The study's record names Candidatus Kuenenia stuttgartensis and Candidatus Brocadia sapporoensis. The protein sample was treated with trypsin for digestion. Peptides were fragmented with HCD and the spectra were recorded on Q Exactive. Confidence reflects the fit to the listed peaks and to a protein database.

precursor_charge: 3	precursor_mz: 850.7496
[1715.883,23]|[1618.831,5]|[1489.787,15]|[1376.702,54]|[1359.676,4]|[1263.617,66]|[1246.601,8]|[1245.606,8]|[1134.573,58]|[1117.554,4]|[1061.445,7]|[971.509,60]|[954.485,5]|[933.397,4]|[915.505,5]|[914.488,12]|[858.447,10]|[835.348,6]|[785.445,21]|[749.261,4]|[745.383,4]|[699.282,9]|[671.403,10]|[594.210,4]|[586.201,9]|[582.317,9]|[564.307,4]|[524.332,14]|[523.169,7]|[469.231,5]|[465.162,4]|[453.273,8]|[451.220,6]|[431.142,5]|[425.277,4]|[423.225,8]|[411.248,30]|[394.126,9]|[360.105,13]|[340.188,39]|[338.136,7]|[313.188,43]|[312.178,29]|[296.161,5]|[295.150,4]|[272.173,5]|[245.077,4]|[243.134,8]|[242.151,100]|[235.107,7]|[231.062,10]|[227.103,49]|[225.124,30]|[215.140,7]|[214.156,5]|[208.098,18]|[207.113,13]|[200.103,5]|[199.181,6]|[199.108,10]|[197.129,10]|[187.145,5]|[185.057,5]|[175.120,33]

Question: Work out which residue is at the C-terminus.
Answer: Arginine [R].

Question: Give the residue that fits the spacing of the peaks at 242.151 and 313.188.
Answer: The residue mass of alanine (A) is 71.037, which matches the gap of 71.037.

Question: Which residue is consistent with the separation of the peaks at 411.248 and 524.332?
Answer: The step is 113.084; leucine or isoleucine (L/I) has residue mass 113.084 and matches it.

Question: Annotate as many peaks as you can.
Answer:
242.151,b2
1263.617,y10
971.509,y8
1134.573,y9
1376.702,y11
227.103,internal EP
313.188,b3
340.188,internal PEI
175.120,y1
225.124,b2-NH3
411.248,y3
312.178,y2
1715.883,y14
785.445,y6
1489.787,y12
524.332,y4
207.113,internal AY-CO
360.105,internal N[Deamidated]DE
914.488,y7
671.403,y5
858.447,y14(2+)
199.108,internal EP-CO
231.062,internal N[Deamidated]D
394.126,internal YN[Deamidated]D
582.317,internal PEIIE
1246.601,y10-NH3
1245.606,y10-H2O
453.273,internal PEII
243.134,internal EI
1061.445,b9
523.169,internal YN[Deamidated]DE
215.140,internal EI-CO
235.107,internal AY
835.348,b7
200.103,internal QA
954.485,y8-NH3
296.161,b3-NH3
1618.831,y13
214.156,a2
469.231,internal EPEI
745.383,internal PEIIEY
1117.554,y9-NH3
295.150,y2-NH3
465.162,internal AYN[Deamidated]D
245.077,internal DE
1359.676,y11-NH3

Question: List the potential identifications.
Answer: LQAYN[Deamidated]DEPEIIEYGENFIVHR - 90%